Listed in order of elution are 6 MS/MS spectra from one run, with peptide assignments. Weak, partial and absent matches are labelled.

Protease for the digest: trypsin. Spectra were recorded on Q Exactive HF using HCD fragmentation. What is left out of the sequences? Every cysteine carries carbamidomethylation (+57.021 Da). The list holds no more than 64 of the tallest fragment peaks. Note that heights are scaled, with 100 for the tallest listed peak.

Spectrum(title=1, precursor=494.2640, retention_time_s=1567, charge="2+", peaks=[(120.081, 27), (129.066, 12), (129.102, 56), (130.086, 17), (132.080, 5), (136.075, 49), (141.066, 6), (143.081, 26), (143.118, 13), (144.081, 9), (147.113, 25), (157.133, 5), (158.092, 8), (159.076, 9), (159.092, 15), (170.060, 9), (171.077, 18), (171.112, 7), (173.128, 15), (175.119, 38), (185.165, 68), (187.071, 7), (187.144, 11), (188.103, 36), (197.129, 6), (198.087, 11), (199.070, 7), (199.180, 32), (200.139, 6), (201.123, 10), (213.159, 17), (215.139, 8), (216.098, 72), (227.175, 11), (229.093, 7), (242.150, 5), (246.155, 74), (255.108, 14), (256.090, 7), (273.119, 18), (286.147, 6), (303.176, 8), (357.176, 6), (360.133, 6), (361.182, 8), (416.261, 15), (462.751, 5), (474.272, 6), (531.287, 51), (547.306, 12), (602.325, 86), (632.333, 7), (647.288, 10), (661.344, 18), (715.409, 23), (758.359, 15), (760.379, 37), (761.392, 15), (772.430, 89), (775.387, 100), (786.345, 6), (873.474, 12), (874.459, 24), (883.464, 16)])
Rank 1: NTGLAGLD[Methyl]GR 0.65 or NTGLAGLDGR[Methyl] 0.15
These differ only in where the modification sits.
Interpreted peaks under the best match:
158.092  y(1)-NH3
175.119  y(1)
188.103  a(2)
198.087  b(2)-H2O
199.070  b(2)-NH3
216.098  b(2)
242.150  GLA internal
255.108  b(3)-H2O
256.090  b(3)-NH3
273.119  b(3)
357.176  GLD[Methyl]G internal
361.182  y(3)
531.287  y(5)
602.325  y(6)
715.409  y(7)
772.430  y(8)
873.474  y(9)

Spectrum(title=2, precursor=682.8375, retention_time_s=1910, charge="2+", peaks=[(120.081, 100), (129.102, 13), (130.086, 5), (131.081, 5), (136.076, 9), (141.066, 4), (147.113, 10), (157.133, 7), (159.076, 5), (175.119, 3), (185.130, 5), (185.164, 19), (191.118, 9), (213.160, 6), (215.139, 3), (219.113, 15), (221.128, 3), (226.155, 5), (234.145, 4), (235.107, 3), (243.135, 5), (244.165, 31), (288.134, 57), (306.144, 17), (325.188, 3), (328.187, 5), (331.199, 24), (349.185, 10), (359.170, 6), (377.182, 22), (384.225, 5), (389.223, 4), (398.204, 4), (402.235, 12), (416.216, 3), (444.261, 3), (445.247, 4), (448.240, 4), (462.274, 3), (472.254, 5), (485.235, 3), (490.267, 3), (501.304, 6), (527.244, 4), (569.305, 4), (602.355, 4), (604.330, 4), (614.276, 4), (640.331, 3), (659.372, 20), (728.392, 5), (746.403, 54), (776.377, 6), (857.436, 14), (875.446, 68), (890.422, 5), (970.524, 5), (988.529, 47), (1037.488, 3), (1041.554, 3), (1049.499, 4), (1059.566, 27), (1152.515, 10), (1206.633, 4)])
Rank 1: IVDFNGDGVVDSK 0.98
Molecular formula: C59H93N15O22; Residues whose order the peaks leave open: I1-V2, G6-D7, G8-V9, V10-D11
Interpreted peaks:
120.081  imm F
129.102  y(1)-H2O
130.086  y(1)-NH3
147.113  y(1)
185.164  a(2)
213.160  b(2)
234.145  y(2)
328.187  b(3)
448.240  y(4)
604.330  y(6)
776.377  y(8)
890.422  y(9)
1037.488  y(10)
1152.515  y(11)

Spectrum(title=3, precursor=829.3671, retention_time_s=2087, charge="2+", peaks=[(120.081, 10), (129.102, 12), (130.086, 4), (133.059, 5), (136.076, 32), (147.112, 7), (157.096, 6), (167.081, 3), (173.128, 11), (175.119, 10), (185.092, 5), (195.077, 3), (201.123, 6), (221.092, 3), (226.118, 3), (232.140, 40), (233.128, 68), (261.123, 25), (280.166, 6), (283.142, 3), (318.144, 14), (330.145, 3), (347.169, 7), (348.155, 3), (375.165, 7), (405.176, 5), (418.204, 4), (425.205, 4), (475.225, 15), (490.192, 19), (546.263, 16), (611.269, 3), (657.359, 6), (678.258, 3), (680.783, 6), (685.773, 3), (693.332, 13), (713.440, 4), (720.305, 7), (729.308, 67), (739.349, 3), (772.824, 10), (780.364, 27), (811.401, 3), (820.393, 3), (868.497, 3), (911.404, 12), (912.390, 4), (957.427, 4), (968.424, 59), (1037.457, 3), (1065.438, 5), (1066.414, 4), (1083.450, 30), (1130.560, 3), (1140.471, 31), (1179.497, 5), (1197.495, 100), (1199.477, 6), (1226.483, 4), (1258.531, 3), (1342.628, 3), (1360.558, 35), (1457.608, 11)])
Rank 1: LSPYGGN[Deamidated]GMSFAGADGR 0.99
Molecular formula: C70H104N20O25S; Residues whose order the peaks leave open: none
Interpreted peaks:
120.081  imm F
136.076  imm Y
157.096  SP-CO internal
167.081  SP-H2O internal
173.128  a(2)
175.119  y(1)
185.092  SP internal
201.123  b(2)
221.092  YG internal
232.140  y(2)
233.128  PY-CO internal
261.123  PY internal
280.166  b(3)-H2O
318.144  PYG internal
330.145  y(3)-NH3
347.169  y(3)
348.155  SPY internal
375.165  PYGG internal
405.176  SPYG internal
418.204  y(4)
475.225  y(5)
490.192  PYGGN[Deamidated] internal
546.263  y(6)
680.783  y(14)²⁺
693.332  y(7)
720.305  y(15)-H2O²⁺
729.308  y(15)²⁺
772.824  y(16)²⁺
780.364  y(8)
911.404  y(9)
968.424  y(10)
1065.438  y(11)-H2O
1083.450  y(11)
1140.471  y(12)
1197.495  y(13)
1360.558  y(14)
1457.608  y(15)

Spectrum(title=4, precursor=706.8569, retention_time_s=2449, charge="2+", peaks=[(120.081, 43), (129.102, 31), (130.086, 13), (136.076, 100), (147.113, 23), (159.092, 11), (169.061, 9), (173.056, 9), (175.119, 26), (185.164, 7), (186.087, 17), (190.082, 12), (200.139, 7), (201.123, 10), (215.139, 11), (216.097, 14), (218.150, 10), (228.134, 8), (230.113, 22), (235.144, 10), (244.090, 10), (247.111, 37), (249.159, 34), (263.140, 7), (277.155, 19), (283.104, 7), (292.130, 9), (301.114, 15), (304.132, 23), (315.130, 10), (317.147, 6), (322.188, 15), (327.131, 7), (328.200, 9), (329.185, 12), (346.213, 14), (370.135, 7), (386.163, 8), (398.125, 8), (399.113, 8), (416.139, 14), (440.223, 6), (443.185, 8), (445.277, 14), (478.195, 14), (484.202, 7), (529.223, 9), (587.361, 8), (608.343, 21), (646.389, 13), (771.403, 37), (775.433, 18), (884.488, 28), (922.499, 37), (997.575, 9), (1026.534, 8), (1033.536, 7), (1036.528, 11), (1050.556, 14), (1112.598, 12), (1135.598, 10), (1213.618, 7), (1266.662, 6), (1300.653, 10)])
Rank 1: N[Deamidated]GQDLLYYVQAK 0.99
Molecular formula: C64H97N15O21; Residues whose order the peaks leave open: N1-G2
Interpreted peaks:
129.102  y(1)-H2O
130.086  y(1)-NH3
136.076  imm Y
147.113  y(1)
173.056  b(2)
200.139  y(2)-H2O
201.123  y(2)-NH3
218.150  y(2)
283.104  b(3)-H2O
301.114  b(3)
328.200  y(3)-H2O
329.185  y(3)-NH3
346.213  y(3)
399.113  b(4)-NH3
416.139  b(4)
445.277  y(4)
529.223  b(5)
608.343  y(5)
771.403  y(6)
884.488  y(7)
997.575  y(8)
1112.598  y(9)

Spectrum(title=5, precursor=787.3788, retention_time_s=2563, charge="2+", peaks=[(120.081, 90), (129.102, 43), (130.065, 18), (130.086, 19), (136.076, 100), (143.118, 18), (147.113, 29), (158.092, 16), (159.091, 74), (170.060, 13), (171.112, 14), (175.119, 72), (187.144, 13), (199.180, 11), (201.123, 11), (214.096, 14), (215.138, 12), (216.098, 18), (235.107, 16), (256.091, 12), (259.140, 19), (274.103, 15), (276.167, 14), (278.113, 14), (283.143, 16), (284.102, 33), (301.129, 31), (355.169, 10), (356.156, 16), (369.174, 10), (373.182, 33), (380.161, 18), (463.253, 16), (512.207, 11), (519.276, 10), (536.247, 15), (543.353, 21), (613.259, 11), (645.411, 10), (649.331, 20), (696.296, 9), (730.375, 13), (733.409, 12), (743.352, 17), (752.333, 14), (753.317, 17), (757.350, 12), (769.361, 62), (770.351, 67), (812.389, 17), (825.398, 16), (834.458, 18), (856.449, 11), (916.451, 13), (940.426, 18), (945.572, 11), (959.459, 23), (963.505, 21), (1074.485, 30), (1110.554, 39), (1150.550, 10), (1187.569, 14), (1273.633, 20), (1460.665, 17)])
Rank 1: IN[Deamidated]GTLDFYWNTTK 0.98
Molecular formula: C73H104N16O23; Residues whose order the peaks leave open: N2-T4, N10-T12
Interpreted peaks:
120.081  imm F
129.102  y(1)-H2O
130.086  y(1)-NH3
136.076  imm Y
147.113  y(1)
159.091  imm W
201.123  a(2)
256.091  N[Deamidated]GT-H2O internal
274.103  N[Deamidated]GT internal
369.174  b(4)-H2O
463.253  y(4)
649.331  y(5)
812.389  y(6)
959.459  y(7)
1074.485  y(8)
1187.569  y(9)
1460.665  y(12)

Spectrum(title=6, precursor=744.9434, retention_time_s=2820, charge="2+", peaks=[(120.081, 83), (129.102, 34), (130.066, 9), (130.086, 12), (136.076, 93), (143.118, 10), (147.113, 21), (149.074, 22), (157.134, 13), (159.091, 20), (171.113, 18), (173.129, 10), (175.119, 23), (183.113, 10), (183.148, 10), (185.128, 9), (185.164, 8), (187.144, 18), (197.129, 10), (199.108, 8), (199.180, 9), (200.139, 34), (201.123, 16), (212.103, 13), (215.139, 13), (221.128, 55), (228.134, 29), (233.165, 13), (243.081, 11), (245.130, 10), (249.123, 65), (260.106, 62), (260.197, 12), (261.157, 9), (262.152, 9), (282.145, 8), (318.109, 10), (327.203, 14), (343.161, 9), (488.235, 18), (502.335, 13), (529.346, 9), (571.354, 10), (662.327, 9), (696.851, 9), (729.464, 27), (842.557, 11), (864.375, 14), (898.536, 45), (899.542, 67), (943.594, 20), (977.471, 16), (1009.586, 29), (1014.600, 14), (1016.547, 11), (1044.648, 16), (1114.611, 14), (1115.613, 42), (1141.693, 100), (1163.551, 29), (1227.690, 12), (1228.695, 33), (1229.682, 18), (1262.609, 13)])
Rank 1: TFVPTTISIILAGR 0.99
Molecular formula: C69H117N17O19; Residues whose order the peaks leave open: T1-F2, S8-I9, I10-G13
Interpreted peaks:
120.081  imm F
175.119  y(1)
221.128  a(2)
249.123  b(2)
529.346  y(5)
571.354  y(11)²⁺
729.464  y(7)
842.557  y(8)
943.594  y(9)
1044.648  y(10)
1141.693  y(11)